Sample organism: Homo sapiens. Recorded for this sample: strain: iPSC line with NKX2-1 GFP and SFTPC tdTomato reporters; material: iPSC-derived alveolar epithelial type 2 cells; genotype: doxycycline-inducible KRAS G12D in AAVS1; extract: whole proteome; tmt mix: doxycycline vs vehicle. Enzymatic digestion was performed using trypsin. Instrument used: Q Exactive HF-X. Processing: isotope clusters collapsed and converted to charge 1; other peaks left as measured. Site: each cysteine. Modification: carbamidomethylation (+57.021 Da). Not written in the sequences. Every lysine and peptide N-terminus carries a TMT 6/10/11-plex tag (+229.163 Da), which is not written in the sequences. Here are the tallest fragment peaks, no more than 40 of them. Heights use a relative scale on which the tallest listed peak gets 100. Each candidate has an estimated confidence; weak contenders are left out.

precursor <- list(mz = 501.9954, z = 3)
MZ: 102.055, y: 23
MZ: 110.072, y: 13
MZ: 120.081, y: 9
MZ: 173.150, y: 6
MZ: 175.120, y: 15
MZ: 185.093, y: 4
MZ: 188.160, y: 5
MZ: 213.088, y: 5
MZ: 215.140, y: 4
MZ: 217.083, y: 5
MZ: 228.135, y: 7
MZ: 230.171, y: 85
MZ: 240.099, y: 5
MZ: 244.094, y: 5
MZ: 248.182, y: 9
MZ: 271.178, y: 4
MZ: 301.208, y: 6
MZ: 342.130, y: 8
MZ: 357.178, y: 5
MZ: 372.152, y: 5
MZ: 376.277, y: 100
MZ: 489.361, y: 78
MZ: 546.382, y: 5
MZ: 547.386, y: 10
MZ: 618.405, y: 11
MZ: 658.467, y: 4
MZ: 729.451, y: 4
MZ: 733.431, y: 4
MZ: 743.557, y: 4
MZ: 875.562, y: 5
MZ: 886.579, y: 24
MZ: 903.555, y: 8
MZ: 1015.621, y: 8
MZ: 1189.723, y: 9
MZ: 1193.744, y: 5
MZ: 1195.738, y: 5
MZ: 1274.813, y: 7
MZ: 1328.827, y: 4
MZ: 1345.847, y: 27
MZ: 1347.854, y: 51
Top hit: AKLDELK [0.85]; else AKIDEIK [0.15]
These differ only by I and L, which have the same mass.
Theoretical neutral mass: 1502.9641 Da
Bonds covered: 6 of 6
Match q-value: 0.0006
Measured neutral mass: 1502.964 Da
Stretches of unproven order: none
Annotation under the best match:
MZ: 102.055, y: 23, label: imm. E
MZ: 110.072, y: 13, label: ?
MZ: 120.081, y: 9, label: ?
MZ: 173.150, y: 6, label: ?
MZ: 175.120, y: 15, label: ?
MZ: 185.093, y: 4, label: ?
MZ: 188.160, y: 5, label: ?
MZ: 213.088, y: 5, label: ?
MZ: 215.140, y: 4, label: ?
MZ: 217.083, y: 5, label: ?
MZ: 228.135, y: 7, label: ?
MZ: 230.171, y: 85, label: cleaved tag
MZ: 240.099, y: 5, label: ?
MZ: 244.094, y: 5, label: ?
MZ: 248.182, y: 9, label: ?
MZ: 271.178, y: 4, label: ?
MZ: 301.208, y: 6, label: b1
MZ: 342.130, y: 8, label: ?
MZ: 357.178, y: 5, label: ?
MZ: 372.152, y: 5, label: ?
MZ: 376.277, y: 100, label: y1
MZ: 489.361, y: 78, label: y2
MZ: 546.382, y: 5, label: ?
MZ: 547.386, y: 10, label: ?
MZ: 618.405, y: 11, label: y3
MZ: 658.467, y: 4, label: b2
MZ: 729.451, y: 4, label: ?
MZ: 733.431, y: 4, label: y4
MZ: 743.557, y: 4, label: a3
MZ: 875.562, y: 5, label: ?
MZ: 886.579, y: 24, label: b4
MZ: 903.555, y: 8, label: ?
MZ: 1015.621, y: 8, label: b5
MZ: 1189.723, y: 9, label: ?
MZ: 1193.744, y: 5, label: ?
MZ: 1195.738, y: 5, label: ?
MZ: 1274.813, y: 7, label: ?
MZ: 1328.827, y: 4, label: ?
MZ: 1345.847, y: 27, label: ?
MZ: 1347.854, y: 51, label: ?